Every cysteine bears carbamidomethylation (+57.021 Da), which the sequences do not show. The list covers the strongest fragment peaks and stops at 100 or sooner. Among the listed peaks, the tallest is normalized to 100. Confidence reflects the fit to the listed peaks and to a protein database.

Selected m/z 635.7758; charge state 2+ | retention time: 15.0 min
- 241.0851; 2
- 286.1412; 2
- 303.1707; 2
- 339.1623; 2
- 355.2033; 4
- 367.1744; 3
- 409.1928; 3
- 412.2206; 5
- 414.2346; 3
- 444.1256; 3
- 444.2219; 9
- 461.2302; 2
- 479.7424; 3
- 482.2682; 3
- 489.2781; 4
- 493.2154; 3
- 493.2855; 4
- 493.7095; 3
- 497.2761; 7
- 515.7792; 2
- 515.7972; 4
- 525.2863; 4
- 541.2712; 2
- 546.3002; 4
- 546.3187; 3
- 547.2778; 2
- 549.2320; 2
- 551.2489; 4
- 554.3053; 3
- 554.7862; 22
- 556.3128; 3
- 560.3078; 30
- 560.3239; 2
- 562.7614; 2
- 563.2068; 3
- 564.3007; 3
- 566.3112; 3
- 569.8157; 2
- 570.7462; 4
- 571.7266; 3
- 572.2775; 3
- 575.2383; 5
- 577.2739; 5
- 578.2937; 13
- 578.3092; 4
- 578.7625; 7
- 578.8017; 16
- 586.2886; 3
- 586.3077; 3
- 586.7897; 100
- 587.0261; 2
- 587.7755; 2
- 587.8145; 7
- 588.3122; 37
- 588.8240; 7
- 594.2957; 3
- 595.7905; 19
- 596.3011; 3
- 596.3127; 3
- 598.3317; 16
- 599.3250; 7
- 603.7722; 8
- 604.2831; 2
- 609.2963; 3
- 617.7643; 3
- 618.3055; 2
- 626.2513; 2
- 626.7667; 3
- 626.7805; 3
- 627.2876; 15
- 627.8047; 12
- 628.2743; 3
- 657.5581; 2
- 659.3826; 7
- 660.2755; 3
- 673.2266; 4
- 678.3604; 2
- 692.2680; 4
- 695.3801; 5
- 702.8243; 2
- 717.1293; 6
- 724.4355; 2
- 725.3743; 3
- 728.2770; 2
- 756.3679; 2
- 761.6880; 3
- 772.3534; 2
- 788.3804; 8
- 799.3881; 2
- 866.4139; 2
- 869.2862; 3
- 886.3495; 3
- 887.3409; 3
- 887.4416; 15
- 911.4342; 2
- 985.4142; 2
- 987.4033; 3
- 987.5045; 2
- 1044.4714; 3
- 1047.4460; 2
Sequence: DAVVGRPS[Phospho]M[Oxidation]DK (99%)
Mods: phosphorylation on S8 and oxidation on M9
Elemental formula: C48H84N15O21PS
Precursor mass error: -4.3 ppm
Explained intensity: 30%
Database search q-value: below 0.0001
Protein: Atlastin-3 (ATL3, Q6DD88)
Position in protein: 528-538
Observed mass: 1269.537 Da
Order not shown by the fragments: D1-V3, G5-R6, S8-K11
Peak identities: 286.1412 b3; 444.2219 y8-H3PO4++; 493.2154 y8++; 575.2383 y5-H3PO4; 586.7897 precursor-H3PO4++; 598.3317 b6; 626.7667 precursor-H2O++; 673.2266 y5; 678.3604 b7-NH3; 695.3801 b7; 788.3804 y7-H3PO4; 886.3495 y7; 887.4416 y8-H3PO4; 911.4342 b9-H3PO4; 985.4142 y8

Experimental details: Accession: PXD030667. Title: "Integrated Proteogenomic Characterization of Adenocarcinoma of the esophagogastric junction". Sample organism: Homo sapiens. Proteolysis: trypsin. Which instrument? autoflex.